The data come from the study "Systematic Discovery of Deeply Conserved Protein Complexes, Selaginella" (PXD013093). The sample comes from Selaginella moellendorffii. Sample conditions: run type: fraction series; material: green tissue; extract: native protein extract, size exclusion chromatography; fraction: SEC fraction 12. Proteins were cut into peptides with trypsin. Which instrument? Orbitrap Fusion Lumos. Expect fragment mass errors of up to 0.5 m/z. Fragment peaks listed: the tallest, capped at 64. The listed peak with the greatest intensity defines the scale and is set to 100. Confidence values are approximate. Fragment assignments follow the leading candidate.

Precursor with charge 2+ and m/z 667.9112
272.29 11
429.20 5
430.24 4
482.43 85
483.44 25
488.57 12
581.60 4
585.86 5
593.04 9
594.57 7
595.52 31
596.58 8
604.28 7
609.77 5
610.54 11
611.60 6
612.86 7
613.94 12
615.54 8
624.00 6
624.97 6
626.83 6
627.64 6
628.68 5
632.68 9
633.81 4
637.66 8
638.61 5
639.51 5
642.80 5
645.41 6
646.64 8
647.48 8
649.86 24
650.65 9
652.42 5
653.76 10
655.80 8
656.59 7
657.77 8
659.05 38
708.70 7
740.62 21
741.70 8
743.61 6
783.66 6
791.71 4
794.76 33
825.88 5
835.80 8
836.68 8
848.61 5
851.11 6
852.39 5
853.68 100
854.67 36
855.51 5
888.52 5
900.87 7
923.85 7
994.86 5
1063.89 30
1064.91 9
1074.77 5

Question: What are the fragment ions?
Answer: 272.29 y(2); 482.43 y(4); 595.52 y(5); 708.70 y(6); 836.68 y(7); 994.86 y(9); 740.62 b(8); 853.68 b(9); 1063.89 b(11); 659.05 prec-H2O²⁺; 483.44 y(4) isotope; 596.58 y(5) isotope; 741.70 b(8) isotope; 854.67 b(9) isotope; 1064.91 b(11) isotope

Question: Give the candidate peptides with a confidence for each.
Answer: VAVAASQLLPIPR
Probability correct: 0.99